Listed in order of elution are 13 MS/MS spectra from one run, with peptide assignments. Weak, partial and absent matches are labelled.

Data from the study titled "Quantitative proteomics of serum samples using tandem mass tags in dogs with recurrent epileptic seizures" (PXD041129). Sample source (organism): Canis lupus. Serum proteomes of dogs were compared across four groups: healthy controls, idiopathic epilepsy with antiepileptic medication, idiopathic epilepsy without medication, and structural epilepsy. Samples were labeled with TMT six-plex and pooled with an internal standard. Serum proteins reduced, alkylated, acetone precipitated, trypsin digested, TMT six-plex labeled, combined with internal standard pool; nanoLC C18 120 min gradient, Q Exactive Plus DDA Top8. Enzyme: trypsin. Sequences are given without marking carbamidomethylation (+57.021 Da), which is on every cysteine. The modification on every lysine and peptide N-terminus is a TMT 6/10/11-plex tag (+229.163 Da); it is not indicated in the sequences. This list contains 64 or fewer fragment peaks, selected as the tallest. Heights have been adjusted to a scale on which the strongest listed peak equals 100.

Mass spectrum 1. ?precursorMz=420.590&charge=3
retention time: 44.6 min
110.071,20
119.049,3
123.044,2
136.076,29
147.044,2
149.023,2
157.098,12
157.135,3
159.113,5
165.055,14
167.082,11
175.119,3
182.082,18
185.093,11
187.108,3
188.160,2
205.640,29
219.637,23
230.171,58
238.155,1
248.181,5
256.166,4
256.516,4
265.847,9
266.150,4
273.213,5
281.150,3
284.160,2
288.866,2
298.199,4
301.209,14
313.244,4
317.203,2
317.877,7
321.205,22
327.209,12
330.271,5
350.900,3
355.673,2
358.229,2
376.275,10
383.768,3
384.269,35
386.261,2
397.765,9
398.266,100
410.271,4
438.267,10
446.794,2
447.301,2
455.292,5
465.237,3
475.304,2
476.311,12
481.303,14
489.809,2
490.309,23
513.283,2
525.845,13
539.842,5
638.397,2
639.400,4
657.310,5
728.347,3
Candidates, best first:
* AHKPSVY | 98%
What each peak is: 398.266 = b3^2+, 230.171 = tag ion, 136.076 = Y immonium, 219.637 = b2^2+, 490.309 = b5^2+, 110.071 = H immonium, 182.082 = y1, 481.303 = b5-18^2+, 301.209 = b1, 157.098 = PS-28 internal, 185.093 = PS internal, 167.082 = PS-18 internal, 438.267 = b2, 273.213 = a1, 159.113 = SV-28 internal, 539.842 = b6^2+, 266.150 = PSV-18 internal, 410.271 = a2, 281.150 = y2, 187.108 = SV internal, 465.237 = y4, 446.794 = b4^2+, 284.160 = PSV internal

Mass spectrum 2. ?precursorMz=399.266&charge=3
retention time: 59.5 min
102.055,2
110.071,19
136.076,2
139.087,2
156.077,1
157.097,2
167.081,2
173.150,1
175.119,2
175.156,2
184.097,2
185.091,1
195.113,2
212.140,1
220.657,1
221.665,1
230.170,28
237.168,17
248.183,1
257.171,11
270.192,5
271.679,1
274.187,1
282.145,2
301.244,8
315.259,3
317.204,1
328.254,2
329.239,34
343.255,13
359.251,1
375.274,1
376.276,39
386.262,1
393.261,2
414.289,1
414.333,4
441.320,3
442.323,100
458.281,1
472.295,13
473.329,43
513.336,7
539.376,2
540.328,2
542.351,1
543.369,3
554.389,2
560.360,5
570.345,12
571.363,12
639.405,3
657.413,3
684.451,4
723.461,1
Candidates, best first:
* VLPPSPK | 99%
What each peak is: 442.323 = b2, 473.329 = y2, 376.276 = y1, 329.239 = b1, 230.170 = tag ion, 237.168 = y2^2+, 301.244 = a1, 560.360 = y3, 657.413 = y4, 639.405 = y4-18, 393.261 = p-18^3+, 282.145 = PPS internal, 195.113 = PP internal, 157.097 = PS-28 internal, 539.376 = b3, 167.081 = PS-18 internal, 185.091 = PS internal, 542.351 = y3-18, 271.679 = y3-18^2+, 359.251 = y1-17, 723.461 = b5

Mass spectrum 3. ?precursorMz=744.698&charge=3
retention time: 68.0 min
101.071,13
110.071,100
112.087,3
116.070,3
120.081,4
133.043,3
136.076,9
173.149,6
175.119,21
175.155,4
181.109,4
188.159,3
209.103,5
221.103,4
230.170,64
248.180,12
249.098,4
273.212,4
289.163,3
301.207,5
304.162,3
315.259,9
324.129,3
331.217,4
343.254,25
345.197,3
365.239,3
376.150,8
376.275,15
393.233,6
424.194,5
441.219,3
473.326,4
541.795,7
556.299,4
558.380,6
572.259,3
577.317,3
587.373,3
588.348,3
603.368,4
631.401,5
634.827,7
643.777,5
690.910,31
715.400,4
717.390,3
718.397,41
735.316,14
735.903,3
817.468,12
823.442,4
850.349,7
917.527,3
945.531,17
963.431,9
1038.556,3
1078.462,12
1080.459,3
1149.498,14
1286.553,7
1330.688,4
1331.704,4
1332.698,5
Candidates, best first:
* LPYDVQHADIDYMHER at M+1 | 99%
What each peak is: 110.071 = H immonium, 230.170 = tag ion, 718.397 = b4, 343.254 = b1, 175.119 = y1, 945.531 = b6, 735.316 = y5, 1149.498 = y9, 101.071 = Q immonium, 1078.462 = y8, 817.468 = b5, 136.076 = Y immonium, 315.259 = a1, 963.431 = y7, 376.150 = PYD internal, 850.349 = y6, 634.827 = b9^2+, 1286.553 = y10, 541.795 = b7^2+, 209.103 = HA internal, 424.194 = y3-17, 643.777 = y10^2+, 603.368 = b3, 181.109 = HA-28 internal, 324.129 = HAD internal, 917.527 = a6, 441.219 = y3, 304.162 = y2, 577.317 = b8^2+, 112.087 = R-17 immonium, 572.259 = y4

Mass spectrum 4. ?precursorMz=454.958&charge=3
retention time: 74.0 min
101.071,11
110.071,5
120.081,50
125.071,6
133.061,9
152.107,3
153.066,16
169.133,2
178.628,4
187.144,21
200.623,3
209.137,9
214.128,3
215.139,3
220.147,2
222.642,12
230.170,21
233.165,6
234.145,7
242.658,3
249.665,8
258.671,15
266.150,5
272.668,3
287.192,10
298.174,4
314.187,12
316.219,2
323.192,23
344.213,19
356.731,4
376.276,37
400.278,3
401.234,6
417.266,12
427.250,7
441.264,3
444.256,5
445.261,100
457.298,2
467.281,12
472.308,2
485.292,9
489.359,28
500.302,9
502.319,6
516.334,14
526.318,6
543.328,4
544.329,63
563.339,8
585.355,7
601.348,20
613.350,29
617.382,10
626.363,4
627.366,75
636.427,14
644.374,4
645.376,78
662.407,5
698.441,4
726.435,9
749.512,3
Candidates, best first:
* GPTQLFIK at M+1 | 99%
What each peak is: 120.081 = F immonium, 376.276 = y1, 613.350 = b4, 489.359 = y2, 230.170 = tag ion, 636.427 = y3, 467.281 = b3-18, 101.071 = Q immonium, 287.192 = b1, 726.435 = b5, 485.292 = b3, 585.355 = a4, 698.441 = a5, 749.512 = y4, 457.298 = a3

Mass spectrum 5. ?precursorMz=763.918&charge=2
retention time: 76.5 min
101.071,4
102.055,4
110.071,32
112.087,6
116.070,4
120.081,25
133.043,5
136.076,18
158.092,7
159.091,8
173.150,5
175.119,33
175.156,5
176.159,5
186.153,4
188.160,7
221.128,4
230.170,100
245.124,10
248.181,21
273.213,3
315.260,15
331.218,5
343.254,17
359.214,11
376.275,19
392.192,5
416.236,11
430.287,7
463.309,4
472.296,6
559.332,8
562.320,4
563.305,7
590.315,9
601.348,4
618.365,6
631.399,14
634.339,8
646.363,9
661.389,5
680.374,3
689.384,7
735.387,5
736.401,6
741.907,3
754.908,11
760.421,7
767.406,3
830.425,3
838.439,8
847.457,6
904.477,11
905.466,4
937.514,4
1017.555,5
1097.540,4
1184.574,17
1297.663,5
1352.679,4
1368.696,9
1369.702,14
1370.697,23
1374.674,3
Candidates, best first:
* LSCVASGLTFSR | 75%
What each peak is: 230.170 = tag ion, 175.119 = y1, 120.081 = F immonium, 343.254 = b1, 1184.574 = y11, 315.260 = a1, 904.477 = b7, 754.908 = p-18^2+, 245.124 = y2-17, 590.315 = b3, 838.439 = y8, 689.384 = b4, 158.092 = y1-17, 760.421 = b5, 430.287 = b2, 112.087 = R-17 immonium, 847.457 = b6, 133.043 = C(cam) immonium, 392.192 = y3-17, 661.389 = a4, 1017.555 = b8, 562.320 = a3, 1097.540 = y10, 937.514 = y9, 767.406 = y7, 680.374 = y6

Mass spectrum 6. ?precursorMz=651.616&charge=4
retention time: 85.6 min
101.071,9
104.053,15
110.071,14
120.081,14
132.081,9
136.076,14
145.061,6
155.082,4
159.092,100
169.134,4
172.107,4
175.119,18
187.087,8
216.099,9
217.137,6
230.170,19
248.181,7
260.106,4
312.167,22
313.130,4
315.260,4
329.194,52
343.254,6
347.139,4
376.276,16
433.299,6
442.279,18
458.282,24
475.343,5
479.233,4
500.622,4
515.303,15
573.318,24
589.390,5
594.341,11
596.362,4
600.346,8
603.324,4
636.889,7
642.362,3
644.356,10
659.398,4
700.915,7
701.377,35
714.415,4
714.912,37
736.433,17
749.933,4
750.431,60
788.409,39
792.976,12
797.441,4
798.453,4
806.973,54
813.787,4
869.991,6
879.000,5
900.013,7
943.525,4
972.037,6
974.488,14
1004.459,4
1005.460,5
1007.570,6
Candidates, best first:
* IDGPPPRPQLQALW(ox)SGAMIPGR at M+1 | 90%
What each peak is: 159.092 = W immonium, 750.431 = b12^2+, 806.973 = b13^2+, 329.194 = y3, 788.409 = y8, 714.912 = b11^2+, 701.377 = y7, 573.318 = y5, 458.282 = b2, 312.167 = y3-17, 230.170 = tag ion, 175.119 = y1, 442.279 = y4, 104.053 = M immonium, 515.303 = b3, 594.341 = b9^2+, 644.356 = y6, 216.099 = SGA internal, 101.071 = Q immonium, 343.254 = b1, 145.061 = SG internal, 347.139 = SGAM internal, 315.260 = a1, 260.106 = GAM internal, 798.453 = b13-17^2+, 155.082 = GP internal

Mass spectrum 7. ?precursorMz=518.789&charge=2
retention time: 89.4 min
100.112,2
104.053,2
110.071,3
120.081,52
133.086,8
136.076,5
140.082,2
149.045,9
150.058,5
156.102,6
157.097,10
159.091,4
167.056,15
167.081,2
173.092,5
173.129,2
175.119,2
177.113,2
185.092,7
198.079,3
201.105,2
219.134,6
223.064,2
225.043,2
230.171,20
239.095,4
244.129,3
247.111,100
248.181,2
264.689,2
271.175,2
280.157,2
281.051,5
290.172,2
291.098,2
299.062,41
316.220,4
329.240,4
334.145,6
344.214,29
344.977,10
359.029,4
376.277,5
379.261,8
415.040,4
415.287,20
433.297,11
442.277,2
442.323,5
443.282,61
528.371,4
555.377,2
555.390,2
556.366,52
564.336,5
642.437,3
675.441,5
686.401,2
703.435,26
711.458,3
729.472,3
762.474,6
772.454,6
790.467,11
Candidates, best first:
* NVIFSPM | 98%
What each peak is: 247.111 = y2, 443.282 = b2, 120.081 = F immonium, 556.366 = b3, 344.214 = b1, 703.435 = b4, 230.171 = tag ion, 415.287 = a2, 790.467 = b5, 157.097 = SP-28 internal, 185.092 = SP internal, 772.454 = b5-18, 762.474 = a5, 334.145 = y3, 675.441 = a4, 150.058 = y1, 528.371 = a3, 316.220 = a1, 104.053 = M immonium, 167.081 = SP-18 internal, 686.401 = b4-17

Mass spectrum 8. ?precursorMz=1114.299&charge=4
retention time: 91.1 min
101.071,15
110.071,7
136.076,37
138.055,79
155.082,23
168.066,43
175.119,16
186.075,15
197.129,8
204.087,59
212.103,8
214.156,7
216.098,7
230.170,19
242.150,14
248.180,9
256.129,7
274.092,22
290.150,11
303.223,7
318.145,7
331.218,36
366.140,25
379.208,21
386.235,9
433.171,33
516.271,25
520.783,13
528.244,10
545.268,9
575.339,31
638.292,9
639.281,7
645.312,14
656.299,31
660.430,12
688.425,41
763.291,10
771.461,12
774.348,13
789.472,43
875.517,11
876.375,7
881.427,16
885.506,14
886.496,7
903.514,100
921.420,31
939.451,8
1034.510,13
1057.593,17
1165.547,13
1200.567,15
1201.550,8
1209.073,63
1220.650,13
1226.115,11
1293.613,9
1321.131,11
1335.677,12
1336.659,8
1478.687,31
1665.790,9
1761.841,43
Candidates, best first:
* TPFITNPGYDTGNGIQLP(ox)GTSGQQPSVGQQMIFEEHGFR at M+3 | 98%
What each peak is: 903.514 = b6, 789.472 = b5, 1761.841 = y15, 688.425 = b4, 136.076 = Y immonium, 331.218 = b1, 433.171 = PGYD internal, 575.339 = b3, 1478.687 = y12, 921.420 = y7, 516.271 = y4, 155.082 = PG internal, 379.208 = y3, 230.170 = tag ion, 1057.593 = b8, 881.427 = y15^2+, 175.119 = y1, 101.071 = Q immonium, 885.506 = b6-18, 242.150 = IQ internal, 645.312 = y5, 1165.547 = y9, 1220.650 = b9, 1034.510 = y8, 774.348 = y6, 771.461 = b5-18, 660.430 = a4, 1335.677 = b10, 875.517 = a6, 1293.613 = y10, 212.103 = NP internal, 110.071 = H immonium, 214.156 = IQ-28 internal, 216.098 = TN internal, 318.145 = PGY internal, 886.496 = b6-17, 303.223 = a1

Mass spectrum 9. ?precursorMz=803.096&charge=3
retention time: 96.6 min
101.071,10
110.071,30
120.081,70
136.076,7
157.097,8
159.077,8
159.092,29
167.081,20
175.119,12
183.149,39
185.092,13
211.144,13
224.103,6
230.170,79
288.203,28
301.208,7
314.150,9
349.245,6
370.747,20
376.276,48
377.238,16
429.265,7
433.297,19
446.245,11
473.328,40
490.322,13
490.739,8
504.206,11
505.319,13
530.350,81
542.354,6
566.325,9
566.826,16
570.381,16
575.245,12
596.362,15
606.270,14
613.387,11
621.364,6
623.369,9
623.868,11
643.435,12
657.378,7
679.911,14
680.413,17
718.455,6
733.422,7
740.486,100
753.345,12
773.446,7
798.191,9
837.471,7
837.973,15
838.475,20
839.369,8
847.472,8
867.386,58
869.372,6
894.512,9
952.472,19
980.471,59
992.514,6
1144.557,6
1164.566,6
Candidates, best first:
* TDCFNLPSFGN(deam)AIPIGPK | 85%
What each peak is: 740.486 = y5, 530.350 = y3, 230.170 = tag ion, 120.081 = F immonium, 980.471 = b6, 867.386 = b5, 376.276 = y1, 473.328 = y2, 183.149 = LP-28 internal, 167.081 = PS-18 internal, 370.747 = y5^2+, 952.472 = a6, 606.270 = b3, 185.092 = PS internal, 211.144 = LP internal, 643.435 = y4, 575.245 = PSFGN(deam)A internal, 753.345 = b4, 504.206 = PSFGN(deam) internal, 446.245 = b2, 157.097 = PS-28 internal, 1164.566 = b8

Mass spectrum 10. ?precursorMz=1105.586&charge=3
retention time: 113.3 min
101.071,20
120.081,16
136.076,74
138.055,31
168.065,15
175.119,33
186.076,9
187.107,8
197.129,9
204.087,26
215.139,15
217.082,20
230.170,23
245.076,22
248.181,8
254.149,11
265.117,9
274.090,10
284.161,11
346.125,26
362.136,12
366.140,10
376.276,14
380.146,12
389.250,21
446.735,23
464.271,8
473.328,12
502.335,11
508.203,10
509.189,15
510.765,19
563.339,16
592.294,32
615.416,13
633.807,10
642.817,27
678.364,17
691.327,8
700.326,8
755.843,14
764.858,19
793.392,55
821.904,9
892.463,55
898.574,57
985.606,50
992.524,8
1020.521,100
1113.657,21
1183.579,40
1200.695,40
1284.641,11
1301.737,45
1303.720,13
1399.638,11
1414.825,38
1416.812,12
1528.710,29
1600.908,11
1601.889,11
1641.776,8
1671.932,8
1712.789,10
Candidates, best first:
* YAVDDVQYTDEIASVLTSQSPSVLLTLR at M+2 | 99%
What each peak is: 1020.521 = b7, 136.076 = Y immonium, 898.574 = y8, 892.463 = b6, 793.392 = b5, 985.606 = y9, 1301.737 = y12, 1183.579 = b8, 1200.695 = y11, 1414.825 = y13, 175.119 = y1, 1528.710 = b11, 346.125 = TDE internal, 230.170 = tag ion, 245.076 = DE internal, 1113.657 = y10, 389.250 = y3, 101.071 = Q immonium, 217.082 = TD internal, 678.364 = b4, 563.339 = b3, 509.189 = YTDE internal, 215.139 = LT internal, 615.416 = y5, 380.146 = YTD internal, 362.136 = YTD-18 internal, 502.335 = y4, 1284.641 = b9, 1399.638 = b10, 1600.908 = y15, 284.161 = PSV internal, 508.203 = QYTD internal, 197.129 = LT-18 internal, 265.117 = YT internal, 187.107 = SV internal, 1641.776 = b12, 992.524 = a7, 464.271 = b2

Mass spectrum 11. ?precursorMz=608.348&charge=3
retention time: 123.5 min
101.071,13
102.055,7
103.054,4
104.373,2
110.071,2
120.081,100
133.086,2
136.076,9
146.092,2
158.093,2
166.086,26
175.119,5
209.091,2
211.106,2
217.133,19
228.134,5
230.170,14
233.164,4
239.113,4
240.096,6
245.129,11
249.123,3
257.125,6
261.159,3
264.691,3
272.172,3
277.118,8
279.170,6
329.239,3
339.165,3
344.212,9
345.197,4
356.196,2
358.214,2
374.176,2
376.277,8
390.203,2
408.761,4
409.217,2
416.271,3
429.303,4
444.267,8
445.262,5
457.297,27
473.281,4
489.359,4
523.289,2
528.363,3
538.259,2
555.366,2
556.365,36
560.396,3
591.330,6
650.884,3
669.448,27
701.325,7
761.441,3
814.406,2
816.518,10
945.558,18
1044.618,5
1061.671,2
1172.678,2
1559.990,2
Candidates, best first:
* NLVIFEVQQPFLF | 99%
What each peak is: 120.081 = F immonium, 556.365 = b3, 669.448 = b4, 457.297 = b2, 166.086 = y1, 217.133 = PF-28 internal, 945.558 = b6, 230.170 = tag ion, 101.071 = Q immonium, 245.129 = PF internal, 816.518 = b5, 344.212 = b1, 277.118 = FE internal, 102.055 = E immonium, 279.170 = y2, 257.125 = QQ internal, 228.134 = VQ internal, 1044.618 = b7, 429.303 = a2, 261.159 = y2-18, 249.123 = FE-28 internal, 1172.678 = b8, 358.214 = PFL internal, 390.203 = IFE internal, 523.289 = y4

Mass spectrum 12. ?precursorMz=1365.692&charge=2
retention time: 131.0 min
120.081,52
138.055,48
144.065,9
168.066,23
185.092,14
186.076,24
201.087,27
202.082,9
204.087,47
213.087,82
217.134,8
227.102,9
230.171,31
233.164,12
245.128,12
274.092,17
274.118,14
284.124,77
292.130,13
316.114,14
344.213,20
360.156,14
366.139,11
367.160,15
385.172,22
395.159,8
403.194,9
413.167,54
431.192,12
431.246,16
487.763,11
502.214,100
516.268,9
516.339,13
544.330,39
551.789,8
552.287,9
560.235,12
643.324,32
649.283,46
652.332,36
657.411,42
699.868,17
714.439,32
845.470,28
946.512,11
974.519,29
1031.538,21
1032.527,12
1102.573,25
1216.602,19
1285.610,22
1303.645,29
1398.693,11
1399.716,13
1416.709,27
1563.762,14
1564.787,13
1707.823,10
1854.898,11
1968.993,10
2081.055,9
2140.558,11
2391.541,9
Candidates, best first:
* NSLLGMEGANSIFSGFLLFPDAEA at M+1 | 99%
What each peak is: 502.214 = y5, 213.087 = PD internal, 284.124 = PDA internal, 413.167 = PDAE internal, 120.081 = F immonium, 649.283 = y6, 657.411 = b4, 544.330 = b3, 714.439 = b5, 230.171 = tag ion, 1303.645 = b11, 974.519 = b7, 845.470 = b6, 1416.709 = b12, 201.087 = y2-18, 1102.573 = b9, 1031.538 = b8, 344.213 = b1, 1216.602 = b10, 431.246 = b2, 185.092 = PD-28 internal, 360.156 = FPD internal, 316.114 = DAE internal, 274.118 = FSG-18 internal, 292.130 = FSG internal, 1399.716 = b12-17, 516.339 = a3, 431.192 = LGME internal, 245.128 = FP internal, 1854.898 = b16, 2081.055 = b18, 202.082 = NS internal, 217.134 = FP-28 internal

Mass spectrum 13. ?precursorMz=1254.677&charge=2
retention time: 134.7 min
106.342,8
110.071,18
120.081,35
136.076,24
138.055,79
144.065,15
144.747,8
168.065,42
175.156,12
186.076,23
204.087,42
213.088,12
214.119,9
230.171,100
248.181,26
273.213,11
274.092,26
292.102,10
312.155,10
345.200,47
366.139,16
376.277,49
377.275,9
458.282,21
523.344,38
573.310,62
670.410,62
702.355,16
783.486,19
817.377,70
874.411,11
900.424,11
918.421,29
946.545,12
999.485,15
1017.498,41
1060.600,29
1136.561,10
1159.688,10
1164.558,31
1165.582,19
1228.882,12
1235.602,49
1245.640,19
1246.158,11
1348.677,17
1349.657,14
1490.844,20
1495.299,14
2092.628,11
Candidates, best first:
* DLDEDTVFALVNYIFFK at M+1 | 99%
What each peak is: 230.171 = tag ion, 817.377 = b5, 573.310 = b3, 670.410 = y3, 376.277 = y1, 1235.602 = b9, 345.200 = b1, 1017.498 = b7, 523.344 = y2, 120.081 = F immonium, 1164.558 = b8, 918.421 = b6, 1060.600 = y6, 136.076 = Y immonium, 458.282 = b2, 1490.844 = y10, 1245.640 = p-17^2+, 783.486 = y4, 1348.677 = b10, 702.355 = b4, 999.485 = b7-18, 946.545 = y5, 900.424 = b6-18, 1159.688 = y7, 1136.561 = a8, 214.119 = VN internal